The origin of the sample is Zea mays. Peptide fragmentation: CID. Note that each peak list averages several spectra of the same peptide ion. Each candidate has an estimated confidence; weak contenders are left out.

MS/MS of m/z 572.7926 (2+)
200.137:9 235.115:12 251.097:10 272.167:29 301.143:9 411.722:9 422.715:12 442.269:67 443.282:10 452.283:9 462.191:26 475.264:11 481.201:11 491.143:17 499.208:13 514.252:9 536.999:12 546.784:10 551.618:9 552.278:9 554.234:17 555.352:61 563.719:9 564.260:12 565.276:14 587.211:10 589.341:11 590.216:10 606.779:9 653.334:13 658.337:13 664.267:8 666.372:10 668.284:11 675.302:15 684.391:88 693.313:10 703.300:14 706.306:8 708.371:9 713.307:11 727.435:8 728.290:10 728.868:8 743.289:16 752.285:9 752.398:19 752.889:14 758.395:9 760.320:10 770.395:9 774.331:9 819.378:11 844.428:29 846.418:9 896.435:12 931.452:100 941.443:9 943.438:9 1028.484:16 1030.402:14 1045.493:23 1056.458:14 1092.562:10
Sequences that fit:
#1 VNSC(cam)EIGIPR | confident, 99%
Modified residues: carbamidomethylation on C4
Formula: C47H81N15O16S
Theoretical neutral mass: 1143.5706 Da
Intensity explained: 52%
Bonds covered: 8 of 9
Ion assignments:
* 272.167 = y2
* 301.143 = b3
* 422.715 = y7++
* 442.269 = y4
* 491.143 = internal NSC(cam)E
* 514.252 = y9-H2O++
* 555.352 = y5
* 564.260 = prec-NH3++
* 590.216 = b5
* 666.372 = y6-H2O
* 675.302 = a6
* 684.391 = y6
* 703.300 = b6
* 743.289 = b7-NH3
* 760.320 = b7
* 844.428 = y7
* 931.452 = y8
* 1028.484 = y9-NH3
* 1045.493 = y9